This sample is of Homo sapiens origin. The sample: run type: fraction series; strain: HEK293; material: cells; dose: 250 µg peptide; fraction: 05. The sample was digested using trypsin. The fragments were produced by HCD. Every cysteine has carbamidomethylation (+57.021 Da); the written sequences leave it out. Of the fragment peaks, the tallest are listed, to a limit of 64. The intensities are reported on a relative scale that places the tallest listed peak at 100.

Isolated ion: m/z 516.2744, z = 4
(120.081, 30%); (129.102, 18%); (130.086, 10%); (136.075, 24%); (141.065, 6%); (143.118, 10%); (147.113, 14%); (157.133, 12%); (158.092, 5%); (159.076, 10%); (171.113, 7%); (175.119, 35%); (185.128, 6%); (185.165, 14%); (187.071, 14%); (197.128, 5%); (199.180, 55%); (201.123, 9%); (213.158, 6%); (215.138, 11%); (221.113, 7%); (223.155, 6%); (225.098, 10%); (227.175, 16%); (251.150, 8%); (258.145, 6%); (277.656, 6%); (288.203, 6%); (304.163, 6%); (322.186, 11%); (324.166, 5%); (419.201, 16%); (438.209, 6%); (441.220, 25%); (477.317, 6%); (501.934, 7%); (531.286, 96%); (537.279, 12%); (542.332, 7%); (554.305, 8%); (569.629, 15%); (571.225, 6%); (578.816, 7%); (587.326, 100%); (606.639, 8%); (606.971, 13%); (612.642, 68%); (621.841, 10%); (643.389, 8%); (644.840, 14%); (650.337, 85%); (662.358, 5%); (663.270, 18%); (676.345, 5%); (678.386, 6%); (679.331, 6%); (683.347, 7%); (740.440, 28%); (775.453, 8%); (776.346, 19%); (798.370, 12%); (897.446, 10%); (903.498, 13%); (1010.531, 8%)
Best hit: LLEDFRN[+0.9840]NRYPNLQLR (0.95)
Protein match: Pumilio homolog 1 (PUM1, Q14671)
Protein positions: 832-847
Protein's organism: Homo sapiens
Peak labels: 120.08 imm(F), 136.08 imm(Y), 158.09 y1-17, 175.12 y1, 199.18 a2, 227.18 b2, 288.20 y2, 419.20 internal-DFR, 531.29 y12^3, 569.63 y13^3, 578.82 y9-17^2, 587.33 y9^2, 612.64 y14^3, 643.39 y5, 644.84 y10^2, 650.34 y15^3, 740.44 y6, 903.50 y7